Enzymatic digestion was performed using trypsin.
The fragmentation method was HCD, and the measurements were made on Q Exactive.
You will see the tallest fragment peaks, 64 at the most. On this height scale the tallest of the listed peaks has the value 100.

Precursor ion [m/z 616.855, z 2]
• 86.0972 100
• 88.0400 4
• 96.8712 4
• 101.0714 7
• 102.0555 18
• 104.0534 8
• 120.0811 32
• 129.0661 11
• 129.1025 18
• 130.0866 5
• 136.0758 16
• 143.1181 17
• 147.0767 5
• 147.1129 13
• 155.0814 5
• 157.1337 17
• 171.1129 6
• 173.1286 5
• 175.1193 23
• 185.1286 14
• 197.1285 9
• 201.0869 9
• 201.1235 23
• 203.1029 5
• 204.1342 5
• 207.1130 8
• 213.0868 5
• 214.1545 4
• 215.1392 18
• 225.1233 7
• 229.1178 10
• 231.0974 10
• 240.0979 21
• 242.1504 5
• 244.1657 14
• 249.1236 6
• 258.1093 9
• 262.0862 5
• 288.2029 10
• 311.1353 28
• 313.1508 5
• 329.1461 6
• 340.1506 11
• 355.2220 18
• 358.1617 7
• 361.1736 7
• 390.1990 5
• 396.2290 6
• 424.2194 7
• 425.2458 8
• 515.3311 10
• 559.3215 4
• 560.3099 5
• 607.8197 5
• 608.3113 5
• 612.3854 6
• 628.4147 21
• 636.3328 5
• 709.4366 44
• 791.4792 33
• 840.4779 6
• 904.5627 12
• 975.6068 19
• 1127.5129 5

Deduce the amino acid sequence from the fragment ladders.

With m/z 616.855 and charge 2+, the precursor has a neutral mass of 1231.695 Da.

Starting from water plus a proton (19.018), the y series reads from the C-terminus:
y1 175.1193: +156.1015 = R
y2 288.2029: +113.0836 = L/I
y4 515.3311: +227.1282 = maybe A + R, or L/I + N, or Q + V; order not shown
y5 628.4147: +113.0836 = L/I
y6 791.4792: +163.0645 = Y
y7 904.5627: +113.0835 = L/I
y8 975.6068: +71.0441 = A
The last y ion falls 257.10 short of MH+, which corresponds to maybe C(+57.02) + P, or E + Q; order not shown

b series (read from the N-terminus; start 1.007, a proton):
b2 258.1093: +257.1020 = maybe A + W, or C(+57.02) + P, or E + Q; order not shown
b3 329.1461: +71.0368 = A

Putting the steps together: [257.1020]ALYL[227.1282]LR. This is not a full sequence. Any L could be I.

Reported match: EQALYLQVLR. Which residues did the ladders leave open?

257.1020 Da is EQ, whose residues add up to 257.101.
227.1282 Da is QV, whose residues add up to 227.127.
Its calculated mass is 1231.692 Da, and the precursor gives 1231.695.

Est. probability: 99%
Peak annotations: 175.12 y1, 288.20 y2, 515.33 y4, 628.41 y5, 791.48 y6, 904.56 y7, 975.61 y8, 258.11 b2, 329.15 b3, 240.10 b2-H2O, 311.14 b3-H2O, 424.22 b4-H2O, 102.06 a1, 157.13 internal-AL-CO, 185.13 internal-AL, 214.15 internal-LQ-CO, 242.15 internal-LQ, 86.10 imm. L/I, 101.07 imm. Q, 136.08 imm. Y